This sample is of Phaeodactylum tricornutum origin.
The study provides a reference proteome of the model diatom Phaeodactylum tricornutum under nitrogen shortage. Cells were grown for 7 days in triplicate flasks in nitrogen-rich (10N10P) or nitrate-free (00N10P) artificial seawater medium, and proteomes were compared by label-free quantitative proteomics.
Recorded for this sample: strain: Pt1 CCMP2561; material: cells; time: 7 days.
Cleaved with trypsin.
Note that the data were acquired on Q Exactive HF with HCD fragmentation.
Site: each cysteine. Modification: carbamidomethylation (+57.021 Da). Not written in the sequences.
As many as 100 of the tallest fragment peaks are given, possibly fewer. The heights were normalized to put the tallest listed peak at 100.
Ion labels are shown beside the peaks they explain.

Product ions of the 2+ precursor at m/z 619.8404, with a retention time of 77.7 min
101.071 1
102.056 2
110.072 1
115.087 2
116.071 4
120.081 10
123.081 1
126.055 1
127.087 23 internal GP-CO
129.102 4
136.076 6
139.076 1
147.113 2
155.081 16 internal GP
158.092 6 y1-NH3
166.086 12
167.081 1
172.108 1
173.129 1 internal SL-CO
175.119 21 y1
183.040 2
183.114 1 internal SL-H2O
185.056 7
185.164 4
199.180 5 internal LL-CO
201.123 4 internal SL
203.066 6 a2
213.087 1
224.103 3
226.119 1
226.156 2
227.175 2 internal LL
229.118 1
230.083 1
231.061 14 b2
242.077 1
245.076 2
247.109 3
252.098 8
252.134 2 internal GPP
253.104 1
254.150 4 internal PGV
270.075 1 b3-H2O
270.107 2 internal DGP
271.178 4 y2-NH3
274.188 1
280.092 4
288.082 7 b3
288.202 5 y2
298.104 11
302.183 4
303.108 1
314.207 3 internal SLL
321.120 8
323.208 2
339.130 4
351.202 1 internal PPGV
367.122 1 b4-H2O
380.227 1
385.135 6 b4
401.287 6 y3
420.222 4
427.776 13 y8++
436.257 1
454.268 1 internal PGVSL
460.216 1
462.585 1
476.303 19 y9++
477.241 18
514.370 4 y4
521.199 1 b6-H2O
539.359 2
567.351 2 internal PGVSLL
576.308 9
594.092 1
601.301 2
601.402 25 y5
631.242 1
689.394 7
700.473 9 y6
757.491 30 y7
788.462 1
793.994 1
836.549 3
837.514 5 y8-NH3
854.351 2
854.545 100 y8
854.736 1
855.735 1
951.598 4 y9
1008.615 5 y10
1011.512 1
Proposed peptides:
1) DDGPPGVSLLIR, probability 99%
Mods: none
Chemical formula: C54H91N15O18
Bond coverage: 10 of 11
Measured neutral mass: 1237.666 Da
Stretches of unproven order: none